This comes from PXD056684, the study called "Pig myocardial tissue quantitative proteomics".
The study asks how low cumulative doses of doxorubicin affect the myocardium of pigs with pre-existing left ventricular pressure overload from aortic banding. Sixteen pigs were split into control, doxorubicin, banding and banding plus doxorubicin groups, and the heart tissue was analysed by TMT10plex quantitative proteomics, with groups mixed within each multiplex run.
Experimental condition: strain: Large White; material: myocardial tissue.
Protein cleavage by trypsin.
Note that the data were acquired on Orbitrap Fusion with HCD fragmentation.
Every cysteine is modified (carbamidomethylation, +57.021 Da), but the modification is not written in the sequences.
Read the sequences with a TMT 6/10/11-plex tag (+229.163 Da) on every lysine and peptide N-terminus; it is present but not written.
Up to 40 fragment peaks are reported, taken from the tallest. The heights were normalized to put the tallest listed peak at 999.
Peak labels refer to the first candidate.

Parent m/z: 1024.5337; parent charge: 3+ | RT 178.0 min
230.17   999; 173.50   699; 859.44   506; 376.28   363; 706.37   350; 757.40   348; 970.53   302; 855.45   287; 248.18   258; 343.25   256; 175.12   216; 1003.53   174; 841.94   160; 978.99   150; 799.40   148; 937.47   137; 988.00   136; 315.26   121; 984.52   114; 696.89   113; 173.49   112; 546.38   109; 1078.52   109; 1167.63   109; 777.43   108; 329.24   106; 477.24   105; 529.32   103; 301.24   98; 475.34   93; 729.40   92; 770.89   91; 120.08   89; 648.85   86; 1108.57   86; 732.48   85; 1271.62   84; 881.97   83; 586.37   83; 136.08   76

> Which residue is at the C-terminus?
R, that is, arginine.

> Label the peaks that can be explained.
- y1, 175.12
- y7, 757.40
- y9, 984.52
- b1, 329.24
- b7^2+, 648.85
- b8^2+, 706.37
- b9^2+, 770.89
- b10^2+, 799.40
- b12^2+, 937.47
- b13^2+, 988.00
- b15^2+, 1108.57
- b13-H2O^2+, 978.99
- a1, 301.24
- Imm-F, 120.08
- Imm-Y, 136.08
- whole tag, 230.17

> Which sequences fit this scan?
VSCAYKEDEGLYTIQVPSPFGPR
Estimated confidence: almost certain

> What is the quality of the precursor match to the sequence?
The error is -1.5 ppm, given a calculated m/z of 1024.5353.